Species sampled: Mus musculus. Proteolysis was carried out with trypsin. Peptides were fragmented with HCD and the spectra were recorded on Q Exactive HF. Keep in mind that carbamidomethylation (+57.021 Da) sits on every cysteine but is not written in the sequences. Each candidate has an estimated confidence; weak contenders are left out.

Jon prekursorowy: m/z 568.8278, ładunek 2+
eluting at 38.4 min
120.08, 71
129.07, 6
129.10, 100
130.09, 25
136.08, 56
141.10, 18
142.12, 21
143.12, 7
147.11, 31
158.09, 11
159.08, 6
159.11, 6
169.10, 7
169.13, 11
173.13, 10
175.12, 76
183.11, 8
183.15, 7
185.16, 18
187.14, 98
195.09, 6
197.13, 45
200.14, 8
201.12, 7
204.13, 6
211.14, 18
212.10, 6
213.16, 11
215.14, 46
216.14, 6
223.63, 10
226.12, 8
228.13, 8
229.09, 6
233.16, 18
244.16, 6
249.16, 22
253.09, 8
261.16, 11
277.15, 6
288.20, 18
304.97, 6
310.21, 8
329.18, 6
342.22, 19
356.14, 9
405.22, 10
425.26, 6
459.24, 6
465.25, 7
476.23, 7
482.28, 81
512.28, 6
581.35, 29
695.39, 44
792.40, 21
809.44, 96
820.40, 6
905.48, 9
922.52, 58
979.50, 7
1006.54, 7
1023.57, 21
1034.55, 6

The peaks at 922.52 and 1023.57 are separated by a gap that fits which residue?
Peak-to-peak difference 101.05; matches threonine (T), residue mass 101.05.

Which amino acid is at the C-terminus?
Arginine (R).

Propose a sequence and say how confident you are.
- ITLNNVGHLR - almost certain

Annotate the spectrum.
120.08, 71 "n/a"
129.07, 6 "n/a"
129.10, 100 "n/a"
130.09, 25 "n/a"
136.08, 56 "n/a"
141.10, 18 "n/a"
142.12, 21 "n/a"
143.12, 7 "n/a"
147.11, 31 "n/a"
158.09, 11 "y1-NH3"
159.08, 6 "n/a"
159.11, 6 "n/a"
169.10, 7 "n/a"
169.13, 11 "n/a"
173.13, 10 "n/a"
175.12, 76 "y1"
183.11, 8 "n/a"
183.15, 7 "n/a"
185.16, 18 "n/a"
187.14, 98 "a2"
195.09, 6 "int(GH)"
197.13, 45 "b2-H2O"
200.14, 8 "int(LN-CO)"
201.12, 7 "n/a"
204.13, 6 "n/a"
211.14, 18 "n/a"
212.10, 6 "n/a"
213.16, 11 "n/a"
215.14, 46 "b2"
216.14, 6 "n/a"
223.63, 10 "n/a"
226.12, 8 "n/a"
228.13, 8 "int(LN)"
229.09, 6 "int(NN)"
233.16, 18 "n/a"
244.16, 6 "n/a"
249.16, 22 "n/a"
253.09, 8 "n/a"
261.16, 11 "n/a"
277.15, 6 "n/a"
288.20, 18 "y2"
304.97, 6 "n/a"
310.21, 8 "b3-H2O"
329.18, 6 "n/a"
342.22, 19 "n/a"
356.14, 9 "n/a"
405.22, 10 "y7²⁺"
425.26, 6 "y3"
459.24, 6 "n/a"
465.25, 7 "y4-NH3"
476.23, 7 "n/a"
482.28, 81 "y4"
512.28, 6 "y9²⁺"
581.35, 29 "y5"
695.39, 44 "y6"
792.40, 21 "y7-NH3"
809.44, 96 "y7"
820.40, 6 "n/a"
905.48, 9 "y8-NH3"
922.52, 58 "y8"
979.50, 7 "n/a"
1006.54, 7 "y9-NH3"
1023.57, 21 "y9"
1034.55, 6 "n/a"

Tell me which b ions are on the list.
b2.

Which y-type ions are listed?
y1, y2, y3, y4, y5, y6, y7, y8 and y9.

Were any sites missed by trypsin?
None present.